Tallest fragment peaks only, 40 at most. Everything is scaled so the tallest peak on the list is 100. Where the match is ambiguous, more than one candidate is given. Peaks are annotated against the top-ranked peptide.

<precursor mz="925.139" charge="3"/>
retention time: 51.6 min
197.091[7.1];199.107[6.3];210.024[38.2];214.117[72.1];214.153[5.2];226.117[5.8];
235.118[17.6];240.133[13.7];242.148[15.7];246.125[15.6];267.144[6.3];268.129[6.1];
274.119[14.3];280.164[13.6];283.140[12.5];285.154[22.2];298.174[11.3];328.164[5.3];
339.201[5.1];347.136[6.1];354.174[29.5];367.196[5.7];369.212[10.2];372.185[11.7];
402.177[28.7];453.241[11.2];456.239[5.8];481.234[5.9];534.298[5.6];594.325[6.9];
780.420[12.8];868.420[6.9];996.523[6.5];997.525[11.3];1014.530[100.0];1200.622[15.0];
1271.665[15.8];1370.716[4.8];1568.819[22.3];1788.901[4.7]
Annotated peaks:
367.196,y(3)
481.234,y(4)
594.325,y(5)
780.420,y(7)
1014.530,y(9)
1200.622,y(11)
1271.665,y(12)
1370.716,y(13)
1568.819,y(15)
1788.901,y(17)
214.117,b(2)
285.154,b(3)
372.185,b(4)
997.525,b(19)^2+
996.523,y(9)-18
197.091,b(2)-17
267.144,b(3)-18
268.129,b(3)-17
354.174,b(4)-18
453.241,b(5)-18
199.107,int(PT)
214.153,int(LQ-28)
235.118,int(PH)
242.148,int(LQ)
246.125,int(C[+57.0215]L-28)
274.119,int(C[+57.0215]L)
280.164,int(PTV-18)
298.174,int(PTV)
347.136,int(SVC[+57.0215])
369.212,int(PTVA)
402.177,int(C[+57.0215]LQ)
456.239,int(PTVAS)
534.298,int(PHSVI)
Candidate: NVASVC[+57.0215]LQIGYPTVASVPHSVINGYK
ID confidence: 90%
PTMs: carbamidomethylation on C6 | Bond coverage: 13 of 25 | Measured neutral mass: 2772.395 Da

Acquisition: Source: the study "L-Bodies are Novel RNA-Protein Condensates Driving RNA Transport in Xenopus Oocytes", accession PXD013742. Organism: Xenopus laevis. Sample conditions: material: oocyte lysate, cross-linked, size-exclusion void-volume fractions; time: stage II oocyte; treatment: control IgG immunoprecipitation. Cleavage enzyme: trypsin. Spectrometer: Q Exactive.